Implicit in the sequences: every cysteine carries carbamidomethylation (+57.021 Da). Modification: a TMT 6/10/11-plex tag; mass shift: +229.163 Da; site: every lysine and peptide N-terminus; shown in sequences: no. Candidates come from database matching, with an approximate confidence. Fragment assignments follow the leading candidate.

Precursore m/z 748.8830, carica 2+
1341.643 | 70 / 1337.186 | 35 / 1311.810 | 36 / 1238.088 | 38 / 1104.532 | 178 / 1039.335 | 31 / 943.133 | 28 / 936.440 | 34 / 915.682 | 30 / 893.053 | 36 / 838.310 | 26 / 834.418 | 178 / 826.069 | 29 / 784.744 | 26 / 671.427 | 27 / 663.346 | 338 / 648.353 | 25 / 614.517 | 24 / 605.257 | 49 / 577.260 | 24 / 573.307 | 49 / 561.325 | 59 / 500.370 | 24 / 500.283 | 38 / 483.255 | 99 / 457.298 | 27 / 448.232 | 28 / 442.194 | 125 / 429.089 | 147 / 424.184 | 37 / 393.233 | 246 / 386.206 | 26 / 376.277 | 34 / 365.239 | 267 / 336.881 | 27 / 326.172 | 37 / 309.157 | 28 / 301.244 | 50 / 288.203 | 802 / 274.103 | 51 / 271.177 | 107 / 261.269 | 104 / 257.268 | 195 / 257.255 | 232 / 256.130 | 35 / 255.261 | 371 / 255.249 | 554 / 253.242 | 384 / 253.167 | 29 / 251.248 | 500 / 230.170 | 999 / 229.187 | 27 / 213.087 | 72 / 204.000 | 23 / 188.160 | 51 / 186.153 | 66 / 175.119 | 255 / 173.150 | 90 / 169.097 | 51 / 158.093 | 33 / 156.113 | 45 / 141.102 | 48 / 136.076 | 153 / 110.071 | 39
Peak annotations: 136.08: immonium Y | 158.09: y1-17 | 175.12: y1 | 230.17: whole tag | 256.13: internal-PAS | 271.18: y2-17 | 274.10: internal-SAD | 288.20: y2 | 326.17: internal-PDL | 365.24: a1 | 386.21: y3-17 | 393.23: b1 | 442.19: internal-PASAD | 483.26: y4-17 | 500.28: y4 | 561.33: b3 | 605.26: internal-PASADY | 648.35: b4 | 663.35: y5 | 834.42: b6 | 936.44: y8 | 1104.53: y10
Putative peptide: YPASADYPDLR (secure, 99%)
PTMs: only the fixed ones; Chemical formula: C65[13C]4H102N15[15N]O21; Monoisotopic mass: 1495.7510 Da; Matched intensity: 52%; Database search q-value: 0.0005; Protein: Creatine kinase U-type, mitochondrial (A0A3Q2DYS4)

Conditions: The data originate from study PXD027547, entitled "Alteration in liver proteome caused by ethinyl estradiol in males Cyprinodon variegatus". The sample material stems from Cyprinodon variegatus. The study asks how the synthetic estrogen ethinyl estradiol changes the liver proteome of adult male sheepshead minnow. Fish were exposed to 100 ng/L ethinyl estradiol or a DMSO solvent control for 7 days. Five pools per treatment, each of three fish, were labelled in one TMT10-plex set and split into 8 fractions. Sample conditions: run type: fraction series; material: liver; sex: male; TMT mix: 5 ethinyl estradiol 100 ng/L pools and 5 solvent control (DMSO) pools; time: 7 days exposure. Enzymatic digestion was performed using trypsin. The peptides were measured on LTQ Orbitrap Elite.